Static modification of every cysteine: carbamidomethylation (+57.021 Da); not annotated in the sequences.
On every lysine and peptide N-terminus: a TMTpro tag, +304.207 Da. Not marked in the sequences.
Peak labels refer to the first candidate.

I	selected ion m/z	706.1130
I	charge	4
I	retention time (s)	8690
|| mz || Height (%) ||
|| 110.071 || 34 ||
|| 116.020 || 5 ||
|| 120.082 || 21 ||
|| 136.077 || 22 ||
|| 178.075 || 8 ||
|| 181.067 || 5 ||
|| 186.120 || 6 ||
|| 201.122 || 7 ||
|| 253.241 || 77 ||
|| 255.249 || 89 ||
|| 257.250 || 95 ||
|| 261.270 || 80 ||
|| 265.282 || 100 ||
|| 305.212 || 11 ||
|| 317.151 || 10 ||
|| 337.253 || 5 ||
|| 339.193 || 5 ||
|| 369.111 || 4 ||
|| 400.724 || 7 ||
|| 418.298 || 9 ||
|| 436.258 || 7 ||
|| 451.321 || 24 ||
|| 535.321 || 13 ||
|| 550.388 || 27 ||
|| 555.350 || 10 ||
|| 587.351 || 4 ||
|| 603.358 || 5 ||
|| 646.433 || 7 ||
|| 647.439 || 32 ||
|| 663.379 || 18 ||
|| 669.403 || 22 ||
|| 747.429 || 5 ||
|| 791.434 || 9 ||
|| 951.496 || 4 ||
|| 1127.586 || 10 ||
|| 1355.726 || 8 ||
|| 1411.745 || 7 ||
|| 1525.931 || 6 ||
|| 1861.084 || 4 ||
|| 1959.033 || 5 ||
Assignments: y3 (647.44), y2 (550.39), y1 (451.32), immonium Y (136.08), b3 (663.38), b2 (535.32), cleaved tag (305.21), b4 (791.43), b1 (436.26)
Ranking:
1. MVQQCCTYVEEITDLPVK (fairly confident)
Molecular formula: C110[13C]14H203N25[15N]4O38S3
Monoisotopic mass: 2820.4357 Da
Mass error: -4.5 ppm
Matched intensity: 20%
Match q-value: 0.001
Source protein: 26S proteasome non-ATPase regulatory subunit 12 (Psmd12, G3HCS4)
Organism: Cricetulus griseus
Neutral mass: 2820.423 Da

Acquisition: The sample was obtained from Cricetulus griseus. Experimental condition: run type: fraction series; strain: CHO-K1 GS; material: cells; extract: tryptic peptides, high pH reversed-phase fraction; fraction: fraction 3. Enzymatic digestion was performed using trypsin. MS instrument: timsTOF Pro.